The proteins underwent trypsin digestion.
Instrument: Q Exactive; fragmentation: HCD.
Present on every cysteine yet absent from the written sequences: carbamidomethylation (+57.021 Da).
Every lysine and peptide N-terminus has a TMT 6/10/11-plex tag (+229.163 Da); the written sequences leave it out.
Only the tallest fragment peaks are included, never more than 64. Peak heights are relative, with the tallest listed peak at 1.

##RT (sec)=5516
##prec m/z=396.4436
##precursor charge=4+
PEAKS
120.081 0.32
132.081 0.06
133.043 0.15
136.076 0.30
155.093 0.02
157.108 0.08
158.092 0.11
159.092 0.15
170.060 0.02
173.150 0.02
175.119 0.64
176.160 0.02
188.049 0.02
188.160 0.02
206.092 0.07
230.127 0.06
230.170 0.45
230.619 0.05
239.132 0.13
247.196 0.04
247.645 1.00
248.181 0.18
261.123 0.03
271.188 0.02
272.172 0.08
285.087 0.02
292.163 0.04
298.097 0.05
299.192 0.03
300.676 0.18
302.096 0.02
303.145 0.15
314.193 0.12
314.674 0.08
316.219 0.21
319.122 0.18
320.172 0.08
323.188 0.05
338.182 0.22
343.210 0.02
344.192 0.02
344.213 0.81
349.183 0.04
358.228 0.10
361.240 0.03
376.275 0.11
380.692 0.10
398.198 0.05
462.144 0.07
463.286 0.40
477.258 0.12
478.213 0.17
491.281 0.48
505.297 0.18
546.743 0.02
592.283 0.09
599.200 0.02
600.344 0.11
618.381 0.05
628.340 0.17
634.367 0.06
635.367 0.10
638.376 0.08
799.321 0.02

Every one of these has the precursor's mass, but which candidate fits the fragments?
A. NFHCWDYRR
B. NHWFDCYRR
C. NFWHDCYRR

A
Matched b and y fragment ions: 9 for A, 3 for B and 5 for C.

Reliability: 99%
Fragment assignments: 175.119 = y1, 247.645 = y3(2+), 398.198 = y5(2+), 478.213 = y6(2+), 546.743 = y7(2+), 344.213 = b1, 491.281 = b2, 628.340 = b3, 314.674 = b3(2+), 157.108 = y1-18, 158.092 = y1-17, 314.193 = y2-17, 477.258 = y3-17, 239.132 = y3-17(2+), 592.283 = y4-17, 316.219 = a1, 463.286 = a2, 600.344 = a3, 298.097 = int HC, 320.172 = int YR, 462.144 = int CWD, 599.200 = int HCWD, 120.081 = imm(F), 133.043 = imm(C(cam)), 136.076 = imm(Y), 159.092 = imm(W), 230.170 = intact tag